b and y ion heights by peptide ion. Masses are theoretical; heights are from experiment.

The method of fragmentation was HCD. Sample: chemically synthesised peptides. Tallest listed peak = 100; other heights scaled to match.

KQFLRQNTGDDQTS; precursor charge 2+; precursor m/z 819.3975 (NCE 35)
	106.050:16% = y1
	207.098:33% = y2
	257.161:28% = b2
	335.156:17% = y3
	404.229:11% = b3
	517.313:11% = b4
	537.296:14% = b9++
	594.810:82% = b10++
	622.231:9% = y6
	652.323:100% = b11++
	673.414:27% = b5
	716.352:64% = b12++
	766.876:28% = b13++
	915.516:32% = b7
	1016.564:16% = b8
	1073.585:31% = b9
	1121.482:16% = y10
	1188.612:46% = b10
	1234.566:13% = y11
	1303.639:51% = b11
	1381.634:28% = y12
	1431.698:13% = b12
	1509.693:8% = y13

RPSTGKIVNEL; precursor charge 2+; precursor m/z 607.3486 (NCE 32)
	132.102:5% = y1
	254.161:4% = b2
	261.145:8% = y2
	314.182:6% = b6++
	370.724:15% = b7++
	375.187:19% = y3
	420.259:43% = b8++
	442.241:4% = b4
	474.256:10% = y4
	477.280:21% = b9++
	499.262:13% = b5
	541.801:76% = b10++
	627.357:48% = b6
	740.441:58% = b7
	839.510:100% = b8
	953.553:20% = b9
	1057.589:5% = y10

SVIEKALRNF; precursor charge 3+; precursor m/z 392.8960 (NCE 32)
	166.086:24% = y1
	187.108:18% = b2
	374.727:23% = y6++
	436.230:15% = y3
	439.248:11% = y7++
	495.790:12% = y8++
	549.314:30% = y4
	620.352:100% = y5
	748.446:80% = y6
	877.489:45% = y7